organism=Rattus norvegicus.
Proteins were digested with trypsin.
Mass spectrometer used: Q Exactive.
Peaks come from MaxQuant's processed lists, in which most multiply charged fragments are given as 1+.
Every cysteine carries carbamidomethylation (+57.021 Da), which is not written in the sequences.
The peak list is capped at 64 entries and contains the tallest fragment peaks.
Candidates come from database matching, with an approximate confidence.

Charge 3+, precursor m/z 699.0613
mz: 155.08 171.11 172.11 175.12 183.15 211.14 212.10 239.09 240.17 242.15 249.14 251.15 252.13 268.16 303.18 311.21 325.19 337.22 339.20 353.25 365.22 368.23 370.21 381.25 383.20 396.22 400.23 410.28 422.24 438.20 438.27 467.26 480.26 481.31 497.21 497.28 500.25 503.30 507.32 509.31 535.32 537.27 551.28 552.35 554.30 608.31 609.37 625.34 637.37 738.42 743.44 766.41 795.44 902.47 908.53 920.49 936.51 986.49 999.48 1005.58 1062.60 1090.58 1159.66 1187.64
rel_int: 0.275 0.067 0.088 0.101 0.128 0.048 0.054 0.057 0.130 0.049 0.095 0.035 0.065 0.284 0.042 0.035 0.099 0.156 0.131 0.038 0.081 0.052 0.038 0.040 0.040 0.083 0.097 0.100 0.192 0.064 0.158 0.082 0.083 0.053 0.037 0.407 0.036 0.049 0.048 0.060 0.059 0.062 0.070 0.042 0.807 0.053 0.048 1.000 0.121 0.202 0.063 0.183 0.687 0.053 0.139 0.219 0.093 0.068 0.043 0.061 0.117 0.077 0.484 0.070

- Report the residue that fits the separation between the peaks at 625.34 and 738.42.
  The gap amounts to 113.08; the matching residue is leucine or isoleucine (L/I) at residue mass 113.08.

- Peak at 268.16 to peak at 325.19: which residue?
  Gap of 57.03 observed, consistent with residue mass 57.02 for glycine (G).

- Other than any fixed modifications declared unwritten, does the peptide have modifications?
  No, none.

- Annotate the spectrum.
  155.08 is internal PG; 171.11 is b2; 175.12 is y1; 183.15 is internal LP-28; 211.14 is internal LP; 240.17 is a3; 242.15 is internal GIA; 249.14 is y5^2; 252.13 is internal PGP; 268.16 is b3; 303.18 is y3; 325.19 is b4; 339.20 is internal PGIA; 365.22 is internal PGPL; 381.25 is internal LPGI; 383.20 is y4-17; 396.22 is internal PGIAG; 400.23 is y4; 410.28 is a5; 422.24 is internal PGPLG; 438.27 is b5; 467.26 is internal PGIAGA; 480.26 is y5-17; 481.31 is a6; 497.28 is y5; 503.30 is y11^2; 509.31 is b6; 535.32 is internal PGPLGI; 537.27 is y6-17; 554.30 is y6; 608.31 is y7-17; 609.37 is a8; 625.34 is y7; 637.37 is b8; 738.42 is y8; 795.44 is y9; 908.53 is y10; 936.51 is b11; 1005.58 is y11; 1062.60 is y12; 1090.58 is b13; 1159.66 is y13; 1187.64 is b14

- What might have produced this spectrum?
  GLPGIAGALGEPGPLGIAGPPGAR (secure)

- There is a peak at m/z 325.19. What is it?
  m/z 325.19 is b4: the first 4 residues (GLPG), charge 1+.

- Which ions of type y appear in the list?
  y1, y3, y4, y5, y6, y7, y8, y9, y10, y11, y12 and y13.

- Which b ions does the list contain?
  b2, b3, b4, b5, b6, b8, b11, b13 and b14.

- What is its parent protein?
  Collagen type I alpha 2 chain (Col1a2, A0ABK0LNC6), residues 891 to 914.